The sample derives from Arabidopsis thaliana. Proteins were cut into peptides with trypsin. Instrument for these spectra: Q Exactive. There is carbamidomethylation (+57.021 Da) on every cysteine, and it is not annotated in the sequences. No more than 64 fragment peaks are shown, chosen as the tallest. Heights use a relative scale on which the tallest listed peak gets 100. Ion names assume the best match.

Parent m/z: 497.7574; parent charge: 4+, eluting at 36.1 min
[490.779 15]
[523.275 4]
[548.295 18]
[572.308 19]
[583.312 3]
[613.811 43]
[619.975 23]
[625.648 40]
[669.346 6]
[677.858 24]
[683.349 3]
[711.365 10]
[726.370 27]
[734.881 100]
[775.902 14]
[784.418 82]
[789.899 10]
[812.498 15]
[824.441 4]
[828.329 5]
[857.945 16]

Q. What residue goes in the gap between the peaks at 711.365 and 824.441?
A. gap=113.076; residue=leucine or isoleucine (L/I); residue mass=113.084

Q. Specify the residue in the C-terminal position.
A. Arginine (R)

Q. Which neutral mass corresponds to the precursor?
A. Evaluating 4 × (m/z − 1.00728) gives 1987.000 Da.

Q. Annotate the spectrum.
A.
- y8^2, 490.779
- y13^3, 523.275
- y9^2, 548.295
- y14^3, 572.308
- y4, 583.312
- y10^2, 613.811
- y15^3, 625.648
- y11-NH3^2, 669.346
- y11^2, 677.858
- y6, 711.365
- y12-NH3^2, 726.370
- y12^2, 734.881
- y13-NH3^2, 775.902
- y13^2, 784.418
- y7, 824.441
- y14^2, 857.945

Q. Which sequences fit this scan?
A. ICFVNKMDRLGANFFR (0.99)

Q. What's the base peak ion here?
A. The peak at m/z 734.881 is y12^2: the last 12 residues (NKMDRLGANFFR), charge 2+.

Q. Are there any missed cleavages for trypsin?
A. The count is 2, after K6 and R9.

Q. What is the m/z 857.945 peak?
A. That peak, m/z 857.945, is y14^2: the last 14 residues (FVNKMDRLGANFFR), charge 2+.